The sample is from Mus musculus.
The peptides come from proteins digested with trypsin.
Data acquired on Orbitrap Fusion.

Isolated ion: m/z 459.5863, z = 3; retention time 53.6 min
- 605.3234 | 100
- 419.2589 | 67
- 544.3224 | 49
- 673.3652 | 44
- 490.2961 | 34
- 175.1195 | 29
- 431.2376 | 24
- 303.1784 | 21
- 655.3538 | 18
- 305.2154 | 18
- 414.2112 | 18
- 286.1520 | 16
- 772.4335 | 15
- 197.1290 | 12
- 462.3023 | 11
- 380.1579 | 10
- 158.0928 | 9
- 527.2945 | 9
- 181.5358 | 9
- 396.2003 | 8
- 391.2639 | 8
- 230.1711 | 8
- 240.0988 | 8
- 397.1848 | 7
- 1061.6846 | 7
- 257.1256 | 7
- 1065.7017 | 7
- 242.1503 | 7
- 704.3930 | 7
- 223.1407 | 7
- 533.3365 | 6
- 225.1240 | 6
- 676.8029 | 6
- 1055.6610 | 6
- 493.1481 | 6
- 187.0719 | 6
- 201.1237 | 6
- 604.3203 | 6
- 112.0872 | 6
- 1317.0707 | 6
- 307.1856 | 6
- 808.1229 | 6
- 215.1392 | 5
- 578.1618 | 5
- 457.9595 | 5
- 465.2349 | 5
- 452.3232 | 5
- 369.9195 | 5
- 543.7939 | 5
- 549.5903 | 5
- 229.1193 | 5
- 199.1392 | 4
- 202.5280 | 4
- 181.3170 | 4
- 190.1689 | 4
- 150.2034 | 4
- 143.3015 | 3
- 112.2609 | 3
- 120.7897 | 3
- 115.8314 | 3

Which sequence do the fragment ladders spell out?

The precursor has m/z 459.5863 and charge 3+, which gives a neutral mass of 1375.737 Da.

y series, C-terminal end first, starting from the mass of water plus a proton (19.018):
y1 175.1195: +156.1017 = R
y2 303.1784: +128.0589 = Q
y3 431.2376: +128.0592 = Q
y4 544.3224: +113.0848 = L/I
y5 673.3652: +129.0428 = E
y6 772.4335: +99.0683 = V
Remainder from the last y ion to MH+: 604.31 = a gap that fits H + Y, or N + W, after taking off the terminal +304.21 (order open)

b ladder from the N-terminus, baseline proton = 1.007:
b1 419.2589: +418.2516 = N with the terminal +304.21
b2 490.2961: +71.0372 = A
b3 605.3234: +115.0273 = D
b4 704.3930: +99.0696 = V

The match is [TMTpro]-NADVELQQR (calculated mass 1375.738 Da). Caveat: nothing in these steps tells L from I.

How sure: confident
Labelled peaks: 175.12 (y1+) | 303.18 (y2+) | 431.24 (y3+) | 544.32 (y4+) | 673.37 (y5+) | 772.43 (y6+) | 419.26 (b1+) | 490.30 (b2+) | 605.32 (b3+) | 704.39 (b4+) | 158.09 (y1-NH3+) | 286.15 (y2-NH3+) | 414.21 (y3-NH3+) | 527.29 (y4-NH3+) | 655.35 (y5-H2O+) | 391.26 (a1+) | 462.30 (a2+) | 187.07 (AD internal) | 201.12 (VE-CO internal) | 229.12 (VE internal) | 242.15 (LQ internal) | 257.13 (QQ internal) | 112.09 (immonium R-NH3) | 305.22 (intact tag)